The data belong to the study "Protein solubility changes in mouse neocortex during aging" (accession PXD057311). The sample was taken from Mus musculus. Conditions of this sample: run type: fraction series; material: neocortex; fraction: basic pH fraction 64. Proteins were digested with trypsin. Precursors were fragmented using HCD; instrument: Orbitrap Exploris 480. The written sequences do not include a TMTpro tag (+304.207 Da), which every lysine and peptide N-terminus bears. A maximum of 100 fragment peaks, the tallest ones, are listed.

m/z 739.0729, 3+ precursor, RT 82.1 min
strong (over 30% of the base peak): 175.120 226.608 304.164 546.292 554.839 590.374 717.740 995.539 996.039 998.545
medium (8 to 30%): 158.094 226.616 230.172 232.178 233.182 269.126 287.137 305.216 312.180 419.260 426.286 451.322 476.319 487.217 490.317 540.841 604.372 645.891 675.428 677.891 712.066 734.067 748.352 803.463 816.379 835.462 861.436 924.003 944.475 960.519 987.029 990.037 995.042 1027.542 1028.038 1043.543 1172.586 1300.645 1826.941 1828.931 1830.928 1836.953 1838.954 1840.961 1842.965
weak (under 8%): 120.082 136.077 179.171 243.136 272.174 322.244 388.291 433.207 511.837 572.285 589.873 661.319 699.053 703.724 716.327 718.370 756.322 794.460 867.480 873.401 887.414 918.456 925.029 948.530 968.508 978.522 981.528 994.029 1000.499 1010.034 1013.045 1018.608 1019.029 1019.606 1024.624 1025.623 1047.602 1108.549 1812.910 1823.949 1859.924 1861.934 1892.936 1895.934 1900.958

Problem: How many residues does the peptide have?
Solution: Number of residues: 13.

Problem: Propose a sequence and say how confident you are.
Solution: NKQEVM(ox)ISDLEER, probability 99%

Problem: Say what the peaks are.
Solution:
p-CH4SO(3+) 717.74
y(4) 546.29
y(1) 175.12
y(2) 304.16
b(4)(2+) 554.84
b(5)(2+) 604.37
y(8)-CH4SO 944.48
y(9)-CH4SO 1043.54
y(6) 748.35
y(7) 861.44
b(3)(2+) 490.32
b(2)(2+) 426.29
b(1) 419.26
y(10)-CH4SO 1172.59
cleaved tag 305.22
b(9)(2+) 835.46
y(1)-NH3 158.09
b(6)(2+) 677.89
y(2)-NH3 287.14
y(11)-CH4SO 1300.65
y(5) 661.32
y(3) 433.21

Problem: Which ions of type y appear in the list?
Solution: y1, y2, y3, y4, y5, y6 and y7.